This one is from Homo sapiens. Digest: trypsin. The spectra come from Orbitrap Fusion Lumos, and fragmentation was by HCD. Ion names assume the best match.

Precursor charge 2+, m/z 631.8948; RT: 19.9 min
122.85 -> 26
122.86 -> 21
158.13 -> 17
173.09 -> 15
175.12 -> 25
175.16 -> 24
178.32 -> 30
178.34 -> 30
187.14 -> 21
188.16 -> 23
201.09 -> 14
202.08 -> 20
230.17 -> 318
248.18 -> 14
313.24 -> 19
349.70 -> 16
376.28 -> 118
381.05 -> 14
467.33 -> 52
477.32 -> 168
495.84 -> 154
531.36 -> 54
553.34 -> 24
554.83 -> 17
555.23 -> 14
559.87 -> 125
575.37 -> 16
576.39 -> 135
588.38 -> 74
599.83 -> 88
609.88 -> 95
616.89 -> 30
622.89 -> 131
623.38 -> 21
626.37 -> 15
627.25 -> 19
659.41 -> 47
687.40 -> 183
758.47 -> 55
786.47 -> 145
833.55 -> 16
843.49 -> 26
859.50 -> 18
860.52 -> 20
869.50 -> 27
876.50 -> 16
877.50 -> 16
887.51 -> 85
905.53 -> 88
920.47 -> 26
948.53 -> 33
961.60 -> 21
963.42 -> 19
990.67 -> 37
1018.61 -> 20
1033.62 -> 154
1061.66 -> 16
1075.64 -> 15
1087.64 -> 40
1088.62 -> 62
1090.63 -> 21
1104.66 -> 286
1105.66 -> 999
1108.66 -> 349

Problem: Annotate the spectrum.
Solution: {"376.28": "y1+ +K(+229.16)", "477.32": "y2+ +T", "576.39": "y3+ +V", "467.33": "y4++ +K(+229.16)", "990.67": "y5+ +G", "495.84": "y5++", "531.36": "y6++ +A", "559.87": "y7++ +G", "588.38": "y8++ +G", "202.08": "b3+ +SGG", "687.40": "b6+ +AGK(+229.16)", "786.47": "b7+ +V", "887.51": "b8+ +T", "869.50": "b8-H2O+", "659.41": "a6+", "758.47": "a7+", "622.89": "p-H2O++", "623.38": "p-NH3++", "230.17": "whole tag"}

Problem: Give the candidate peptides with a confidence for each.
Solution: SGGAGK(+229.16)VTK(+229.16), confident, 99%

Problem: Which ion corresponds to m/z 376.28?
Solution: The ion y1+ accounts for m/z 376.28: the last residue (K), charge 1+.

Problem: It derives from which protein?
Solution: Elongation factor 1-alpha 2 (EEF1A2, Q05639), residues 445 to 453.

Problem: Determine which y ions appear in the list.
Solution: y1, y2, y3, y4, y5, y6, y7 and y8.

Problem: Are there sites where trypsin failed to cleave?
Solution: The number of missed sites is 1: after K6.